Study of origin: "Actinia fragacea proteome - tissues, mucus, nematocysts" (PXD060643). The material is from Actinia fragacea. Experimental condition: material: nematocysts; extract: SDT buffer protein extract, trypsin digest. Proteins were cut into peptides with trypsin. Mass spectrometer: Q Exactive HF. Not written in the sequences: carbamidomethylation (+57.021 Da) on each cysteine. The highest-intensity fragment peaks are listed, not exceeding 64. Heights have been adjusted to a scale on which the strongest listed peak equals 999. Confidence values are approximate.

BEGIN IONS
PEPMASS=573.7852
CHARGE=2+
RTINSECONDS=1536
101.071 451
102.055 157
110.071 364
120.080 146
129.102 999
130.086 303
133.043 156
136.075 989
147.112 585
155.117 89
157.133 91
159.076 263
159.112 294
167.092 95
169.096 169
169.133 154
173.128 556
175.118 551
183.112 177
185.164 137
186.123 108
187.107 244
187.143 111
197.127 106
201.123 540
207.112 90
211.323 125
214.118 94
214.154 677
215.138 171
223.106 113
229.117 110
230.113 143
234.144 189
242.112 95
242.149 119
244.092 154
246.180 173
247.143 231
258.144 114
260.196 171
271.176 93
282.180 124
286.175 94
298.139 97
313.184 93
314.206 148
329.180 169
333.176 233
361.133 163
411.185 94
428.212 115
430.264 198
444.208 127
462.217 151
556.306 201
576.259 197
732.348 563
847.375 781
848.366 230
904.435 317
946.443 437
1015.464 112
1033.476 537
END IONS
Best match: ISVDGVNEGEK [near certain, 99%]
Modified residues: none | Chemical formula: C47H79N13O20 | Precursor mass error: -0.5 ppm | Order taken from the database: G5-V6, G9-E10
Peak labels:
  102.055 imm E
  129.102 y1-H2O
  130.086 y1-NH3
  147.112 y1
  173.128 a2
  183.112 b2-H2O
  201.123 b2
  258.144 y2-H2O
  282.180 b3-H2O
  333.176 y3
  444.208 y4-H2O
  462.217 y4
  576.259 y5
  732.348 y7
  847.375 y8
  946.443 y9
  1015.464 y10-H2O
  1033.476 y10